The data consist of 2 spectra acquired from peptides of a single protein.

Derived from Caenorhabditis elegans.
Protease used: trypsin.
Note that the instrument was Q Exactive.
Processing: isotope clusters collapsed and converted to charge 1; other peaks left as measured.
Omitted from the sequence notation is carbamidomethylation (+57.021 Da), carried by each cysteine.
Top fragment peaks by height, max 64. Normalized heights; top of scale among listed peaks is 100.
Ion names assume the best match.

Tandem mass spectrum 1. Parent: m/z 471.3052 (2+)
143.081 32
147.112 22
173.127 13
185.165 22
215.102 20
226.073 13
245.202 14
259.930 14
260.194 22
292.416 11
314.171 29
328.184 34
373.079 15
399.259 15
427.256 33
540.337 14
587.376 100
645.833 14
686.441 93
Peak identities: 147.112 -> y1 +K, 260.194 -> y2 +I, 587.376 -> y5 +DVL, 686.441 -> y6 +V, 143.081 -> b2 +AA, 215.102 -> internal VD, 314.171 -> internal VDV, 328.184 -> internal IVD, 427.256 -> internal IVDV
Proposed peptide: AAIVDVLIK
Conf.: confident

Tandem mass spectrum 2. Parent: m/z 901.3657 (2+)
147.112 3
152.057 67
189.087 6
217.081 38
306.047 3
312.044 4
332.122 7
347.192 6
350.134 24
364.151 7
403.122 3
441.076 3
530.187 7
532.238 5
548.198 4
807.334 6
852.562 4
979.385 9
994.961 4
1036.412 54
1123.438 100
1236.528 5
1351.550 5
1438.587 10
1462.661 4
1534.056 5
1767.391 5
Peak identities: 147.112 -> y1 +K, 347.192 -> y3 +AE, 807.334 -> y7, 979.385 -> y9 +GD, 1036.412 -> y10 +G, 1123.438 -> y11 +S, 1236.528 -> y12 +L, 1351.550 -> y13 +D, 1438.587 -> y14 +S, 217.081 -> b2 +SE, 364.151 -> b3 +F, 548.198 -> b5-H2O, 189.087 -> a2, 332.122 -> internal FSD-H2O, 350.134 -> internal FSD
Proposed peptide: SEFSDLSGGDSDEEAEK
Conf.: confident

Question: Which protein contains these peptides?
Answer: DNA topoisomerase 2 top-2 (top-2, Q23670).